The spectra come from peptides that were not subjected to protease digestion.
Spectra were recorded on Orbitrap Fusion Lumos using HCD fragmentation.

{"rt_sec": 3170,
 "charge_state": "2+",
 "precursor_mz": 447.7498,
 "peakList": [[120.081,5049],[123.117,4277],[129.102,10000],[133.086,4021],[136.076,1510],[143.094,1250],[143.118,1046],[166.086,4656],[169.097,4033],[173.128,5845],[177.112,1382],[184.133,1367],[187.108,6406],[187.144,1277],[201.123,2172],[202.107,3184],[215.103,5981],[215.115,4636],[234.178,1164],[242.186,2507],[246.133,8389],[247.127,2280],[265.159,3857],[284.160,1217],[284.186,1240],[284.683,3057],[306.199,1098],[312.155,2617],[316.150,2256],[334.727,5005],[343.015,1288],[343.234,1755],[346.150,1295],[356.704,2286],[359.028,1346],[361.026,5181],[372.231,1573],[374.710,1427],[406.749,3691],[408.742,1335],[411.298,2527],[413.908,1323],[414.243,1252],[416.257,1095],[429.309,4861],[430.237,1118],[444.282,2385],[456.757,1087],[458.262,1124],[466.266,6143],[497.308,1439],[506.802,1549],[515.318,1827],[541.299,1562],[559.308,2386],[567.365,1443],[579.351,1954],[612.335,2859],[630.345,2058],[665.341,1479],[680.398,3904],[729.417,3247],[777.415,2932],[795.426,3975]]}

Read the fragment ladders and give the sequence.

Taking the precursor at m/z 447.7498 with its charge of 2+, we get a neutral mass of 893.485 Da.

y ions in order from the C-terminus, measured from water plus a proton (19.018):
y1 166.086: +147.068 = F
y(n) 466.266: +300.180 = a gap that this step does not resolve
y(n) 579.351: +113.085 = L/I
y(n) 680.398: +101.047 = T
y(n) 795.426: +115.028 = D
The gap from the last y ion to the whole peptide (MH+) is 99.07, which corresponds to V

Start at 1.007 (a proton) and follow the b series from the N-terminus:
b2 215.103: +214.096 = perhaps D + V (order unknown)
b3 316.150: +101.047 = T
b(n) 729.417: +413.267 = a gap that this step does not resolve
Beyond the last b ion, up to the whole peptide (MH+, less water): 147.06 = F

From these steps alone: VDTL[gap 300.180]F. Any L could be I.

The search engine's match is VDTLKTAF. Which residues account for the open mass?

- KTA: calculated 300.180, observed 300.180
Its calculated mass is 893.486 Da, and the precursor gives 893.485.

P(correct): 99%
Assignments:
- 166.09: y1 +F
- 466.27: y4 +KTA
- 579.35: y5 +L
- 680.40: y6 +T
- 795.43: y7 +D
- 215.10: b2 +VD
- 316.15: b3 +T
- 729.42: b7
- 777.42: y7-H2O
- 187.11: a2
- 343.23: internal-TLK
- 444.28: internal-TLKT
- 458.26: internal-DTLK
- 120.08: imm. F